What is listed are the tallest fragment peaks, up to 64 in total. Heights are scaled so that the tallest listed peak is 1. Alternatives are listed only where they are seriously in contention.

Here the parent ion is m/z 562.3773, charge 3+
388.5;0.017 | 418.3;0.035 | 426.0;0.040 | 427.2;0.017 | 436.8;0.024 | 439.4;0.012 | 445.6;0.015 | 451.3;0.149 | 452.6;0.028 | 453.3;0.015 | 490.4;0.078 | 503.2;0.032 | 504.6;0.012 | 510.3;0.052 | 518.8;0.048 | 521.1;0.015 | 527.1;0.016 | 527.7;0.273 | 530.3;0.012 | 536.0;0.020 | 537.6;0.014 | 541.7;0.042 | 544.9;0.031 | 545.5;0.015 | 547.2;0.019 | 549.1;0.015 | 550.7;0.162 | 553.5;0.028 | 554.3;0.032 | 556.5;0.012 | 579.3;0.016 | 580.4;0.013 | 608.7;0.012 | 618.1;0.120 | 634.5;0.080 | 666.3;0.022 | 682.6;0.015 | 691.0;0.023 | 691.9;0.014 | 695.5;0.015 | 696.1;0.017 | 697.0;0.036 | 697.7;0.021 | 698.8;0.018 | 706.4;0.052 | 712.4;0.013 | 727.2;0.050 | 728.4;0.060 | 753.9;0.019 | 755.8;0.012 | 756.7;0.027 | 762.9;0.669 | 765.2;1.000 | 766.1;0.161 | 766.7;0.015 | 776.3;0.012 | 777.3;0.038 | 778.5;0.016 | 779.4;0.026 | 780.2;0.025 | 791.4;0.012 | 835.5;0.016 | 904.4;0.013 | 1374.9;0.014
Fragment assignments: y1 +K[+304.2071] = 451.3 | y4 +GVV = 706.4 | y6^2+ +K[+304.2071]E = 634.5 | b2^2+ +[+304.2071]-IK[+304.2071] = 426.0 | b3^2+ +E = 490.4 | b4^2+ +G = 518.8 | b6^2+ +VV = 618.1
Likeliest peptide: [+304.2071]-IK[+304.2071]EGVVK[+304.2071]
Assignment confidence: very high, 98%
Elemental formula: C59[13C]21H140N12[15N]6O19
Matched intensity: 14%
Backbone bonds with an ion: 5 of 6
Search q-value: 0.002
Protein's organism: Mus musculus
Neutral mass: 1684.110 Da
Order not shown by the fragments: none

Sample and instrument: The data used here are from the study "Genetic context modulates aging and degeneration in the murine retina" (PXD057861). Sample origin: Mus musculus. Sample conditions: material: retina; mixed conditions: nine mouse strains at 4, 12 and 18 months, both sexes, plus pooled carrier channel. For digestion, trypsin was used. Spectra were acquired by CID fragmentation; the instrument was Orbitrap Eclipse. Expect fragment mass errors of up to 0.5 m/z.